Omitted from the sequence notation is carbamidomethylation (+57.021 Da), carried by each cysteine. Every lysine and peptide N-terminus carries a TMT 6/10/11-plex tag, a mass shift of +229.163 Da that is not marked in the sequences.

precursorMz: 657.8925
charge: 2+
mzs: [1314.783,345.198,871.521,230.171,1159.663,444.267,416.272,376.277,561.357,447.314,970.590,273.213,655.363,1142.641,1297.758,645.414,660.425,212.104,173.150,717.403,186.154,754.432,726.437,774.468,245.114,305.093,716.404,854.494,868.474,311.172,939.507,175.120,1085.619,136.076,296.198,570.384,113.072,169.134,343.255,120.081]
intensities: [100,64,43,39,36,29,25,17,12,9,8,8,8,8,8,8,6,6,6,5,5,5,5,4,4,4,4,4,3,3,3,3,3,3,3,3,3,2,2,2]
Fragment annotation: 376.277 y1 | 447.314 y2 | 561.357 y3 | 660.425 y4 | 774.468 y5 | 871.521 y6 | 970.590 y7 | 345.198 b1 | 444.267 b2 | 655.363 b4 | 754.432 b5 | 868.474 b6 | 939.507 b7 | 854.494 y6-NH3 | 416.272 a2 | 726.437 a5 | 1314.783 prec | 212.104 int. PN | 311.172 int. VPN | 230.171 intact tag
Peptide: DVPNVNAK, probability 0.99
Molecular formula: C52[13C]8H101N13[15N]2O17 | Calculated monoisotopic mass: 1313.7709 Da | Error: -0.3 ppm | Explained intensity: 77% | Backbone bonds with an ion: 7 of 7 | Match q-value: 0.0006 | Cleavage: one end was not made by the enzyme | Residues the ladder does not order: none

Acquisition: The sample material stems from Cupriavidus necator H16. Conditions of this sample: strain: H16; material: cells. Proteins were proteolysed with trypsin. Analysis was carried out on Q Exactive. Peaks come from MaxQuant's processed lists, in which most multiply charged fragments are given as 1+.